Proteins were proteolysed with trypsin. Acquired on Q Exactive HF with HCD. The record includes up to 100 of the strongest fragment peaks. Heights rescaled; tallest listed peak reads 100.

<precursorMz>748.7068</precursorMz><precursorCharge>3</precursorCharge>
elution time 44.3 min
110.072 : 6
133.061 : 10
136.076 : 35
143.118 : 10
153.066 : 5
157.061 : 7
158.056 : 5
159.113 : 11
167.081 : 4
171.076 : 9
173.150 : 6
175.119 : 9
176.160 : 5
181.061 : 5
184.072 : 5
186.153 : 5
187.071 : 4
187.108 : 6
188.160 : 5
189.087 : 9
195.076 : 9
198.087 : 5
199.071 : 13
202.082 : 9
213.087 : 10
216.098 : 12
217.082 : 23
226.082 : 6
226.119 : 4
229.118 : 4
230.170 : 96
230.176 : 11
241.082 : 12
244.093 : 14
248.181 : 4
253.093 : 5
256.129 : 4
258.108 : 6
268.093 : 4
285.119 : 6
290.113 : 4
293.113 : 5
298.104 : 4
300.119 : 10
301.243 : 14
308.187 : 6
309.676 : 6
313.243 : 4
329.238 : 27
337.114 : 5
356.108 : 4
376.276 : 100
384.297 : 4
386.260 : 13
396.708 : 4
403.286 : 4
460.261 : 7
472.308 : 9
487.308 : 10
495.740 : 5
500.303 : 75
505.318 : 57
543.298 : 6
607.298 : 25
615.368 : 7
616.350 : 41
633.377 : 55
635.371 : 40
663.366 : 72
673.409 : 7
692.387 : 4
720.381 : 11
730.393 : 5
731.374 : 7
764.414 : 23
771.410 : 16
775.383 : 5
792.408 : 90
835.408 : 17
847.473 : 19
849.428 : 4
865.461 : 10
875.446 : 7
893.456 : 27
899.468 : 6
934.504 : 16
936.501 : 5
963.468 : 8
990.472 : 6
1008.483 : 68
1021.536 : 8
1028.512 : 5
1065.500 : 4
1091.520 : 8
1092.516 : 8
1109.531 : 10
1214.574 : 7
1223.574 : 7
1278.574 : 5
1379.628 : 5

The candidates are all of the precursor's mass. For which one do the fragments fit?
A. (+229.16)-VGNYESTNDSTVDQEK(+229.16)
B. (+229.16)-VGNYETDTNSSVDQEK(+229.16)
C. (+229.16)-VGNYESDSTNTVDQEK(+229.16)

B: (+229.16)-VGNYETDTNSSVDQEK(+229.16). Series b and y, matched ions: 9 for A, 15 for B and 9 for C.

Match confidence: 99%
Identified fragments:
imm(Y)	136.076
int(SV-CO)	159.113
int(NS-H2O)	184.072
int(SV)	187.108
int(TD-CO)	189.087
int(TN-H2O)	198.087
int(TD-H2O)	199.071
int(NS)	202.082
int(TN)	216.098
int(TD)	217.082
whole tag	230.170
int(DQ)	244.093
int(QE)	258.108
int(YE)	293.113
a1	301.243
y3-H2O^2	308.187
b1	329.238
y1	376.276
b2	386.260
a3	472.308
y2-H2O	487.308
b3	500.303
y2	505.318
y3-H2O	615.368
y3-NH3	616.350
y3	633.377
a4	635.371
b4	663.366
y4-H2O	730.393
y4-NH3	731.374
a5	764.414
b5-NH3	775.383
b5	792.408
y5	847.473
a6	865.461
b6-H2O	875.446
b6	893.456
y6	934.504
b7-H2O	990.472
b7	1008.483
y7	1021.536
b8-H2O	1091.520
b8-H2O 13C	1092.516
b8	1109.531
b9	1223.574
b11-H2O	1379.628